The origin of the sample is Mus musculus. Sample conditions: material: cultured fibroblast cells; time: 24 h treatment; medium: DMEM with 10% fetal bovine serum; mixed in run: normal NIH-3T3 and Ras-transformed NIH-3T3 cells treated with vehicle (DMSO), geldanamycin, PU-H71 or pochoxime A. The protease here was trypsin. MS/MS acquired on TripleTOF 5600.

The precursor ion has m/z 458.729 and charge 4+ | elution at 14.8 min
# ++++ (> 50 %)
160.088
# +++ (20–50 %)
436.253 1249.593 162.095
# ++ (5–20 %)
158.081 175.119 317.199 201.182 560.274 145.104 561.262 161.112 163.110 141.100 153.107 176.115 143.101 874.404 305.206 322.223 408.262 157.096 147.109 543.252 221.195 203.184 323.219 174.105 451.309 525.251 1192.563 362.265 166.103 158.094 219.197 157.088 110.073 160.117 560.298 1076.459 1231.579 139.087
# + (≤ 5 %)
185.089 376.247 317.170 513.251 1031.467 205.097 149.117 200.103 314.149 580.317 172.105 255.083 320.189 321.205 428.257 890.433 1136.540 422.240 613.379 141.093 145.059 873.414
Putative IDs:
#1 (itraq8)-MFGGSGTSSRPSSNR, highly likely, 90%
Mods: an iTRAQ 8-plex tag on the N-terminus; Formula: C67[13C]7H122N25[15N]O26S; Calculated monoisotopic mass: 1830.8949 Da; Cleavages seen: 6 of 14; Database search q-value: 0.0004; Source protein: Vimentin (Vim, P20152); Organism: Mus musculus; Order not shown by the fragments: G4-T7, S8-R10, P11-N14
Fragment matches: 158.094 y1-17; 175.119 y1; 408.262 a1; 436.253 b1; 543.252 y5-17; 560.274 y5; 873.414 y8-17; 890.433 y8; 1031.467 y10-17; 1192.563 y12; 1231.579 y13-18; 1249.593 y13